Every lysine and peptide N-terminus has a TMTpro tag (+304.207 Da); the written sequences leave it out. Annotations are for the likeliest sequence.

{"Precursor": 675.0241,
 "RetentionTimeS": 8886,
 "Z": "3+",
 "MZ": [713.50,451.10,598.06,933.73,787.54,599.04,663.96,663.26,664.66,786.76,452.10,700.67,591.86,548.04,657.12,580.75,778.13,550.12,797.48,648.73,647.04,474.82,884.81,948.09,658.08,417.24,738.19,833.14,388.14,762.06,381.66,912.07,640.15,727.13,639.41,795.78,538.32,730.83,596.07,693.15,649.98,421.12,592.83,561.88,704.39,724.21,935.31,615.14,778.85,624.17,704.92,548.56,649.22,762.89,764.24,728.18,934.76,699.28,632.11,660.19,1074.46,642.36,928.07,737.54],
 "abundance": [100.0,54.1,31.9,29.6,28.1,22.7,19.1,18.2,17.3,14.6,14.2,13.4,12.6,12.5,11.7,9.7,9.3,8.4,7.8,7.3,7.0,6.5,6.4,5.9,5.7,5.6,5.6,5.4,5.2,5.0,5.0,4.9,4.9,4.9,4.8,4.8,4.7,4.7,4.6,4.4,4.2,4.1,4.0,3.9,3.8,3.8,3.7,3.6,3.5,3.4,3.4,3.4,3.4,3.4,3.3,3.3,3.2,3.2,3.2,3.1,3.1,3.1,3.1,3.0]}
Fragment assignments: 451.10: y1, 452.10: y1 M+1, 548.04: b8^2, 550.12: a3, 591.86: b9^2, 598.06: y2, 713.50: b11^2, 727.13: y3, 762.06: b5, 778.13: b12-18^2 or b12-17^2, 786.76: b12^2, 833.14: b6
Possible peptides: {"DGTAIADFSNEFK": "99%"}
Molecular formula: C78[13C]14H141N17[15N]4O29; Calculated monoisotopic mass: 2022.0555 Da; Matched intensity: 43%; Measured neutral mass: 2022.050 Da; Residues the ladder does not order: D1-I5, D7-F8

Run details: Organism of origin: Bacillus phage SPO1. The study asks which proteins in Bacillus phage SPO1-infected cell lysate bind the bacterial immune signal 3′3′-cGAMP, as part of discovering the anti-CBASS protein Acb4. Lysates were incubated with buffer, 3′3′-cGAMP or 3′3′-cGG, heated across a temperature gradient, and the soluble proteins were compared by TMT-multiplexed proteome integral solubility alteration (PISA) proteomics. Infected lysate plus ligand (200 µM) heated 48–58 °C; soluble fraction reduced, alkylated, precipitated, trypsin/LysC digested, TMTpro 16-plex labelled, pooled, high-pH fractionated (6); Orbitrap Eclipse with FAIMS, 180-min nanoLC, SPS-MS3 quantification. The sample: material: phage-infected cell lysate; extract: soluble protein after heat treatment (PISA); multiplexed conditions: buffer control, 3′3′-cGAMP 200 µM, 3′3′-cGG 200 µM; heat gradient 48–58 °C. Enzyme: trypsin. Note that the data were acquired on Orbitrap Eclipse with CID fragmentation. MS2 resolution: low (0.5 m/z tolerance).